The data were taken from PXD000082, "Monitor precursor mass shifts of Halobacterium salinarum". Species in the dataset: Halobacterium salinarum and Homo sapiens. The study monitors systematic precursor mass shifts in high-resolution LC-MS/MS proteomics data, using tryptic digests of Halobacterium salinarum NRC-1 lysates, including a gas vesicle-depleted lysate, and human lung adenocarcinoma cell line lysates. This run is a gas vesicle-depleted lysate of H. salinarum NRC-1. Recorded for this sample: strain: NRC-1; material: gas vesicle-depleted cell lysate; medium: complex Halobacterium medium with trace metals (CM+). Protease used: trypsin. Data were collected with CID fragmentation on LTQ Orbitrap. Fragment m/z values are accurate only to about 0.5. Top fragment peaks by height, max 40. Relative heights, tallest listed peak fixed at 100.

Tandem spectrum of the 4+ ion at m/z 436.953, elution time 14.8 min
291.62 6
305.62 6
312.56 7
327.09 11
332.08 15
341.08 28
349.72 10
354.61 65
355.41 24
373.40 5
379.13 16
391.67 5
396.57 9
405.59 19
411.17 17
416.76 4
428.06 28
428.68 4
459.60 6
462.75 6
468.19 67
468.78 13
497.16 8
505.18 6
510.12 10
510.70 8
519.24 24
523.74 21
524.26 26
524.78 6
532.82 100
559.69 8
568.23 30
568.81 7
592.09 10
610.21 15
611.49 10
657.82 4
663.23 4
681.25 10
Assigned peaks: 354.61 [y7++], 411.17 [y8++ +L], 468.19 [y9++ +N], 532.82 [y10++ +E], 568.23 [y11++ +A], 497.16 [b4], 610.21 [b5 +L], 305.62 [b5++], 681.25 [b6 +A], 341.08 [b6++], 405.59 [b7++ +E], 462.75 [b8++ +N], 519.24 [b9++ +L], 663.23 [b6-H2O]
Best hit: EHTELAENLGDHATAH
How sure: probable
Mods: none
Monoisotopic mass: 1743.7812 Da
Matched intensity: 59%
Backbone bonds with an ion: 6 of 15
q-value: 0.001
Organism: Halobacterium salinarum
Observed mass: 1743.783 Da